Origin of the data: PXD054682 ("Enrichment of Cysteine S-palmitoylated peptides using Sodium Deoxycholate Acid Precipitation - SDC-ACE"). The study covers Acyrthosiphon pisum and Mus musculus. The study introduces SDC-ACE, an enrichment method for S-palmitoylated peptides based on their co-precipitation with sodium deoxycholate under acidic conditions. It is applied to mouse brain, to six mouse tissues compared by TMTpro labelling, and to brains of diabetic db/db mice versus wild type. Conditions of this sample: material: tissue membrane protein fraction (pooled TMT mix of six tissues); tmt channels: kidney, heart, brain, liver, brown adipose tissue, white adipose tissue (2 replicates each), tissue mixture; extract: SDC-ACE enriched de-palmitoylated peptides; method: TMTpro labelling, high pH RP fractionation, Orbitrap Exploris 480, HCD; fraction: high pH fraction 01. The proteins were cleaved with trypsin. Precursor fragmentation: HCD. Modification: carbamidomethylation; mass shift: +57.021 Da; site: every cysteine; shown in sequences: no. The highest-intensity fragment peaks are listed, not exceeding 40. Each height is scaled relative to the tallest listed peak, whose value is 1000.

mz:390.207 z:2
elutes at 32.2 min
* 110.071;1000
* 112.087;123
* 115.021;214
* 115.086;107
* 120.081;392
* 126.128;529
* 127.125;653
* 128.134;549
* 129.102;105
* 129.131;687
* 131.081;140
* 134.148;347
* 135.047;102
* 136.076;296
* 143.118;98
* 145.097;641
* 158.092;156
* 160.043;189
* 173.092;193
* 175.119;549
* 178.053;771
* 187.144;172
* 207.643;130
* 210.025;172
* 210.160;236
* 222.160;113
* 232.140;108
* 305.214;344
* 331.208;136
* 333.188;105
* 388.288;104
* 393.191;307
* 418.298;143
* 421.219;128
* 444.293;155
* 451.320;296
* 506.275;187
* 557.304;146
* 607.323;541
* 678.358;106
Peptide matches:
#1 TATLSMR, high, 99%
Calculated mass: 778.4007 Da
Explained intensity: 24%
Backbone bonds with an ion: 5 of 6
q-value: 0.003
Observed mass: 778.399 Da
Order not shown by the fragments: S5-M6
Assignments: 175.12 [y1], 393.19 [y3], 506.28 [y4], 607.32 [y5], 678.36 [y6], 173.09 [b2], 158.09 [y1-NH3], 145.10 [a2], 112.09 [immonium R-NH3]